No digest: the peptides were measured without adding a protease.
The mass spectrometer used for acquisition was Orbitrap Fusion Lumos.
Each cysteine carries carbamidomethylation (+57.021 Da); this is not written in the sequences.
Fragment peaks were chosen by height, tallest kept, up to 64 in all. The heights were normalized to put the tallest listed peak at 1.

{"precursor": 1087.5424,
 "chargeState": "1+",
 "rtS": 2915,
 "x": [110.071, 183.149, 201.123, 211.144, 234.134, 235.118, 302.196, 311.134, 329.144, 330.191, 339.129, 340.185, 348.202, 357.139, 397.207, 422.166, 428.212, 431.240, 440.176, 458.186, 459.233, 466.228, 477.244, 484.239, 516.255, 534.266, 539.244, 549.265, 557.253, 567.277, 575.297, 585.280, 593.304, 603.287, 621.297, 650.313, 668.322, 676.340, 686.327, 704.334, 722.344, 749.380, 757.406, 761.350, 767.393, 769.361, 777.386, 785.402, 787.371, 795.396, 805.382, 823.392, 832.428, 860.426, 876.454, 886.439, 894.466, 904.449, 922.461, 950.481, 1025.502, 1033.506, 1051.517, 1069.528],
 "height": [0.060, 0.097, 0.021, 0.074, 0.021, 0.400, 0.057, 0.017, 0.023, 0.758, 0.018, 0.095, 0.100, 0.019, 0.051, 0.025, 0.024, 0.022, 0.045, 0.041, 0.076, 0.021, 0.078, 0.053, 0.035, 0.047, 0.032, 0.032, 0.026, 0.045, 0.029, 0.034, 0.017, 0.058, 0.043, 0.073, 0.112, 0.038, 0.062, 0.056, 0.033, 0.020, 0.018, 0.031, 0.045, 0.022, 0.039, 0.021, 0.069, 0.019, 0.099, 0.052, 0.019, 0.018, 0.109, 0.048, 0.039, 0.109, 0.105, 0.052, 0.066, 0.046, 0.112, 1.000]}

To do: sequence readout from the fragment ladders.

The precursor ion (m/z 1087.5424, charge 1+) has a neutral mass of 1086.535 Da.

The b-ion series, read from the N-terminus, with a start of 1.007 (one proton):
b2 235.118: +234.111 = a gap that fits A + Y, or F + S, or H + P (order open)
b3 348.202: +113.084 = L/I
b4 477.244: +129.042 = E
b5 534.266: +57.022 = G
b6 621.297: +87.031 = S
b7 722.344: +101.047 = T
b8 823.392: +101.048 = T
b9 922.461: +99.069 = V
MH+ - H2O - last b ion: 147.07 = F

Reading, N- to C-terminus: <234.111>LEGSTTVF (unresolved stretches are given as masses). Each L may be isoleucine.

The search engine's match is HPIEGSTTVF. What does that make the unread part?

HP accounts for the 234.111 gap (calc. 234.112).
Total: 1086.535 Da calculated, 1086.535 Da from the precursor.

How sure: 99%
Matched peaks:
110.07 H immonium
183.15 internal-PI-CO
201.12 internal-TV
211.14 internal-PI
235.12 b2+
340.19 internal-PIE
348.20 b3+
397.21 internal-PIEG
477.24 b4+
484.24 internal-PIEGS
516.26 b5-H2O+
534.27 b5+
593.30 a6+
603.29 b6-H2O+
621.30 b6+
704.33 b7-H2O+
722.34 b7+
795.40 a8+
805.38 b8-H2O+
823.39 b8+
894.47 a9+
904.45 b9-H2O+
922.46 b9+
950.48 y9+
1069.53 precursor-H2O+